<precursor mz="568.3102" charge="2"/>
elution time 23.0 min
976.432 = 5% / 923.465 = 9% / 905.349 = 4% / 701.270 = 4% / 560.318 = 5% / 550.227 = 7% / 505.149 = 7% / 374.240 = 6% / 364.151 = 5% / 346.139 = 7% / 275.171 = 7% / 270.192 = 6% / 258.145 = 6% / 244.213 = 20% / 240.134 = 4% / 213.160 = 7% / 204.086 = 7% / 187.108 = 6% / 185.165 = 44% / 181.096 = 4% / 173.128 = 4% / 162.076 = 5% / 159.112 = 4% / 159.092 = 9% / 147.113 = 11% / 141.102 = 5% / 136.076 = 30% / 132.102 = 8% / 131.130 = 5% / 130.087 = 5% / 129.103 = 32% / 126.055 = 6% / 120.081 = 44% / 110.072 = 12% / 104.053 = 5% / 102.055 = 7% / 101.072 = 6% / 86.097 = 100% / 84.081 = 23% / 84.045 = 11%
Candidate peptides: {"VIDTFWVQK": 0.99}
Molecular formula: C55H82N12O14
Share of listed intensity explained: 69%
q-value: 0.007
Source protein: Plasma membrane calcium-transporting ATPase 1 (ATP2B1, P20020)
Position in protein: 393-401
Neutral mass: 1134.606 Da
Stretches of unproven order: V1-I2, D3-F5
Assigned peaks:
m/z 84.045: immonium Q-NH3
m/z 84.081: immonium K-NH3
m/z 86.097: immonium L/I
m/z 101.072: immonium Q
m/z 120.081: immonium F
m/z 129.103: y1-H2O
m/z 130.087: y1-NH3
m/z 147.113: y1
m/z 159.092: immonium W
m/z 185.165: a2
m/z 213.160: b2
m/z 258.145: y2-NH3
m/z 275.171: y2
m/z 346.139: internal DTF-H2O
m/z 364.151: internal DTF
m/z 374.240: y3
m/z 550.227: internal DTFW
m/z 560.318: y4
m/z 923.465: y7

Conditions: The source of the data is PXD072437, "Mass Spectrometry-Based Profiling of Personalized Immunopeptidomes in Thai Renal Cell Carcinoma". The sample material stems from Homo sapiens. Recorded for this sample: material: kidney tumour tissue; clinical group: renal cell carcinoma; extract: HLA class I immunopeptides (W6/32 immunoprecipitation); fraction: 5. The peptides went into the measurement without being digested by a protease. Recorded on Q Exactive HF.